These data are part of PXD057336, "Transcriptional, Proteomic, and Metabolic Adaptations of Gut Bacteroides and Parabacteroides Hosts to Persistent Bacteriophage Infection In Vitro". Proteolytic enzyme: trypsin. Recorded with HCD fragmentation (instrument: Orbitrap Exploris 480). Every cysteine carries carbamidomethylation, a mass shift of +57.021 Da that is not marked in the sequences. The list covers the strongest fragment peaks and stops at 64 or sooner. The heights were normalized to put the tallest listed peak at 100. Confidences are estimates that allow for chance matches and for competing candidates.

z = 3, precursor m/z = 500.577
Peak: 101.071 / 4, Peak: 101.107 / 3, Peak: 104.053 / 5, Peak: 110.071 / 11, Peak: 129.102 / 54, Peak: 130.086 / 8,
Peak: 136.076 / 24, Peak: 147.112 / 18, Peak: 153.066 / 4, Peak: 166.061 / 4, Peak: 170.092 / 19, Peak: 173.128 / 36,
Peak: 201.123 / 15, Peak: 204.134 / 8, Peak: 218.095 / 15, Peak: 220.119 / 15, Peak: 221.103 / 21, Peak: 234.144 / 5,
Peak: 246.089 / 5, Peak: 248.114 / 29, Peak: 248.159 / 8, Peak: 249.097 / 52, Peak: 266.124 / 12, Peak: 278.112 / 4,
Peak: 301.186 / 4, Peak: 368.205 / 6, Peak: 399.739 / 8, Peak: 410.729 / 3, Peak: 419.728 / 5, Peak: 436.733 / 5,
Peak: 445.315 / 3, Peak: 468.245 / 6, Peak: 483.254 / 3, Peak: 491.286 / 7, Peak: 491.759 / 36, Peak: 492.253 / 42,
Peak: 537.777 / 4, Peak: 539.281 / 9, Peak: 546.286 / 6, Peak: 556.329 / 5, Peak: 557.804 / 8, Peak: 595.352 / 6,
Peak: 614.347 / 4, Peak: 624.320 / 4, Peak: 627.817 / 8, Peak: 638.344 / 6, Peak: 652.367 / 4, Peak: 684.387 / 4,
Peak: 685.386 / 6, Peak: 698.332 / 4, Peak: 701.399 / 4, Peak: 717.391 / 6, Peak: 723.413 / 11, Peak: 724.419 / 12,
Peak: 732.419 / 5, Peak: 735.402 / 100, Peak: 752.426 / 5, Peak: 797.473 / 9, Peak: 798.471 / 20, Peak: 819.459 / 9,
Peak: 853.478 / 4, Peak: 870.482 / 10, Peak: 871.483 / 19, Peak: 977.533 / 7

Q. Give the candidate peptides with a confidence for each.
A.
* NMYNGTSGTELKGK - 0.99

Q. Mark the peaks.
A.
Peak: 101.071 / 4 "?", Peak: 101.107 / 3 "K immonium", Peak: 104.053 / 5 "M immonium", Peak: 110.071 / 11 "?", Peak: 129.102 / 54 "y1-H2O", Peak: 130.086 / 8 "y1-NH3",
Peak: 136.076 / 24 "Y immonium", Peak: 147.112 / 18 "y1", Peak: 153.066 / 4 "?", Peak: 166.061 / 4 "?", Peak: 170.092 / 19 "?", Peak: 173.128 / 36 "?",
Peak: 201.123 / 15 "?", Peak: 204.134 / 8 "y2", Peak: 218.095 / 15 "a2", Peak: 220.119 / 15 "?", Peak: 221.103 / 21 "?", Peak: 234.144 / 5 "?",
Peak: 246.089 / 5 "b2", Peak: 248.114 / 29 "?", Peak: 248.159 / 8 "?", Peak: 249.097 / 52 "?", Peak: 266.124 / 12 "?", Peak: 278.112 / 4 "?",
Peak: 301.186 / 4 "?", Peak: 368.205 / 6 "?", Peak: 399.739 / 8 "?", Peak: 410.729 / 3 "?", Peak: 419.728 / 5 "?", Peak: 436.733 / 5 "?",
Peak: 445.315 / 3 "y4", Peak: 468.245 / 6 "?", Peak: 483.254 / 3 "?", Peak: 491.286 / 7 "?", Peak: 491.759 / 36 "?", Peak: 492.253 / 42 "?",
Peak: 537.777 / 4 "y11-NH3²⁺", Peak: 539.281 / 9 "?", Peak: 546.286 / 6 "y11²⁺", Peak: 556.329 / 5 "?", Peak: 557.804 / 8 "?", Peak: 595.352 / 6 "?",
Peak: 614.347 / 4 "?", Peak: 624.320 / 4 "?", Peak: 627.817 / 8 "y12²⁺", Peak: 638.344 / 6 "?", Peak: 652.367 / 4 "?", Peak: 684.387 / 4 "?",
Peak: 685.386 / 6 "?", Peak: 698.332 / 4 "?", Peak: 701.399 / 4 "?", Peak: 717.391 / 6 "?", Peak: 723.413 / 11 "?", Peak: 724.419 / 12 "?",
Peak: 732.419 / 5 "y7", Peak: 735.402 / 100 "?", Peak: 752.426 / 5 "?", Peak: 797.473 / 9 "?", Peak: 798.471 / 20 "?", Peak: 819.459 / 9 "y8",
Peak: 853.478 / 4 "?", Peak: 870.482 / 10 "?", Peak: 871.483 / 19 "?", Peak: 977.533 / 7 "y10"
Probably mixed in: KFGAPHITK (2+), giving y2 248.159, y5 595.352, b6 638.344, y7 723.413, y8 870.482